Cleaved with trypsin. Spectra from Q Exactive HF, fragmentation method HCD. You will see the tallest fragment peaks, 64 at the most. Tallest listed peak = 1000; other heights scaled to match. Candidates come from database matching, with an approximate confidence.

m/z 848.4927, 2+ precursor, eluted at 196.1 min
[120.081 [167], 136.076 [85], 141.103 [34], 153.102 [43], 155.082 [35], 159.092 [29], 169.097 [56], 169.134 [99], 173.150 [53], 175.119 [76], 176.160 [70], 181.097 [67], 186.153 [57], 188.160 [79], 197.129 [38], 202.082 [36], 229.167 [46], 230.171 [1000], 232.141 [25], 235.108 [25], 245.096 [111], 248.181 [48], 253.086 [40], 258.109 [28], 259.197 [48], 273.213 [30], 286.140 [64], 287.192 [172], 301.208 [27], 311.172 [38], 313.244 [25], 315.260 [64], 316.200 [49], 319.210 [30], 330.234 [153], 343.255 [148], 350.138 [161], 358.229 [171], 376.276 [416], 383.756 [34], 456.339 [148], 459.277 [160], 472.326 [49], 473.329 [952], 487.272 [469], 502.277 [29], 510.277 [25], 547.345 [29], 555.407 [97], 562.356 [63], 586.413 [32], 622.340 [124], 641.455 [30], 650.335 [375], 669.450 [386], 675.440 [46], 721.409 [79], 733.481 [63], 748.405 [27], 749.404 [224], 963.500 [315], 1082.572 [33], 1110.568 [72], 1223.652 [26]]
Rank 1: [TMT6plex]-GAEYVVDFLPK[TMT6plex]
Conf.: 0.99
Competing matches: nothing close
PTMs: a TMT 6/10/11-plex tag on the N-terminus and a TMT 6/10/11-plex tag on K11
Molecular formula: C75[13C]8H128N14[15N]2O21
Mass error: +3.5 ppm
Matched intensity: 66%
Neutral mass: 1694.971 Da
Peak annotations:
cleaved tag 230.17
y2 473.33
b3 487.27
y1 376.28
b4 650.34
b7 963.50
b5 749.40
b1 287.19
b2 358.23
imm F 120.08
a3 459.28
a2 330.23
a4 622.34
imm Y 136.08
a5 721.41
b8 1110.57
y4 733.48
a1 259.20
a8 1082.57
y3 586.41
b9 1223.65